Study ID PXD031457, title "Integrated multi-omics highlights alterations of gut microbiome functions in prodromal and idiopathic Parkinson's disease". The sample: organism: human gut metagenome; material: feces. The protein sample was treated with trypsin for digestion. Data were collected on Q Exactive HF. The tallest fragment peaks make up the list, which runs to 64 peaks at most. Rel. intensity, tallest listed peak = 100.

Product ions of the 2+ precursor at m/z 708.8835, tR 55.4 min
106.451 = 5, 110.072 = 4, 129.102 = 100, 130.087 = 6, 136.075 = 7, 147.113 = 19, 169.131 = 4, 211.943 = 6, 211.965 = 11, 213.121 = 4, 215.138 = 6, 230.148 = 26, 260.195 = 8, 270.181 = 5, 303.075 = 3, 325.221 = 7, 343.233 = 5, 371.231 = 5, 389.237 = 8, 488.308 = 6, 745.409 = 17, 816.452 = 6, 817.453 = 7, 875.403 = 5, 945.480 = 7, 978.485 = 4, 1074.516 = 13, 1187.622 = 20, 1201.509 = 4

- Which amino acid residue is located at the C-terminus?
  It is lysine (K).

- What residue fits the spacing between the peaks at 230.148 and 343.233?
  The separation is 113.085, consistent with leucine or isoleucine (L/I) at residue mass 113.084.

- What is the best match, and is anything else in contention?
  * KTLEEAGAEVELK (confidence 98%)

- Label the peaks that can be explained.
    129.102 y1-18
  130.087 y1-17
  147.113 y1
  213.121 b2-17
  215.138 internal-TL
  230.148 b2
  260.195 y2
  325.221 b3-18
  343.233 b3
  371.231 y3-18
  389.237 y3
  488.308 y4
  745.409 y7
  816.452 y8
  817.453 y8 M+1
  945.480 y9
  1074.516 y10
  1187.622 y11

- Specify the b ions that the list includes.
  b2 and b3.

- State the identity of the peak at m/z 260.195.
  The peak at m/z 260.195 is y2: the last 2 residues (LK), charge 1+.